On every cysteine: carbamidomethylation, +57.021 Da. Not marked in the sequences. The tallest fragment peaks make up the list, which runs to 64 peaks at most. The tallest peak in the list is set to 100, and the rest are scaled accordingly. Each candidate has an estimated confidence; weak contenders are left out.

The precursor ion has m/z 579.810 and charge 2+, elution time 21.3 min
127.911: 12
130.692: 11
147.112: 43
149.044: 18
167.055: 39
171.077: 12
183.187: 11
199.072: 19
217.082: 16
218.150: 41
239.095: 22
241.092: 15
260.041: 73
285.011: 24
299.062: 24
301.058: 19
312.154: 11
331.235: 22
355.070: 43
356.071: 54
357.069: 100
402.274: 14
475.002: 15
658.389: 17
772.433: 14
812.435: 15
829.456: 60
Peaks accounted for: 147.11 y1 +K, 218.15 y2 +A, 331.24 y3 +L, 402.27 y4 +A, 658.39 y6 +QQ, 772.43 y7 +N, 829.46 y8 +G, 217.08 b2 +ES, 812.44 y8-NH3, 199.07 b2-H2O, 312.15 b3-H2O
Rank 1: ESLGNQQALAK
Confidence: 99%
Could also be: none
Explained intensity: 36%
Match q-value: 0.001

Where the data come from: Conditions of this sample: organism: Medusavirus; material: purified virus particles; extract: whole virion proteins, tryptic digest; genome: AP018495. Digestion: trypsin. Source instrument: Q Exactive Plus.